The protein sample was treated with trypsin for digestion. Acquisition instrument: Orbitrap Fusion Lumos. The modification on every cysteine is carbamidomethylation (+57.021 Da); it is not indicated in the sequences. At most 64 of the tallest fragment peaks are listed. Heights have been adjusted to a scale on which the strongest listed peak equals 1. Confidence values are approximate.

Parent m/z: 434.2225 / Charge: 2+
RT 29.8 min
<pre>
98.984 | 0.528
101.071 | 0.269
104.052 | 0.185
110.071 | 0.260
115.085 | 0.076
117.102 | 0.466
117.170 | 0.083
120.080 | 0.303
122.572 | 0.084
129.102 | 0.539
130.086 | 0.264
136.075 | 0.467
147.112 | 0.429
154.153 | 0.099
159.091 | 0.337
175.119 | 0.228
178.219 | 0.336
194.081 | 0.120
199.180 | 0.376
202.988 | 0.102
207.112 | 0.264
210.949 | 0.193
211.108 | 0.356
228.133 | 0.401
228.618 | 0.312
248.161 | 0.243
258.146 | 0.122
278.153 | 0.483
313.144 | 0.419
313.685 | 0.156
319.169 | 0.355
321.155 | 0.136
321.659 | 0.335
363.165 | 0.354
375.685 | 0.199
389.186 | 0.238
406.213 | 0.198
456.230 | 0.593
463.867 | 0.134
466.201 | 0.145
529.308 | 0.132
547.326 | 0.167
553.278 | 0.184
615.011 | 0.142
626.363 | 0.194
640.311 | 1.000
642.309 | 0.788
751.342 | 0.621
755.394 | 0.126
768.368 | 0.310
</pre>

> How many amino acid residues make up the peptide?
Peptide length = 7 residues.

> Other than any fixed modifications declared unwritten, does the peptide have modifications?
No, none to report.

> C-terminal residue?
It is lysine (K).

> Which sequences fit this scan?
VQSFQMK 99%

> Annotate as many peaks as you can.
640.311 y5; 751.342 y6-NH3; 129.102 y1-H2O; 278.153 y2; 147.112 y1; 228.133 b2; 211.108 b2-NH3; 363.165 internal-QSF; 768.368 y6; 120.080 imm. F; 101.071 imm. Q; 130.086 y1-NH3; 389.186 y3-NH3; 375.685 y6-H2O 2+; 406.213 y3; 104.052 imm. M; 553.278 y4

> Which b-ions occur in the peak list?
b2.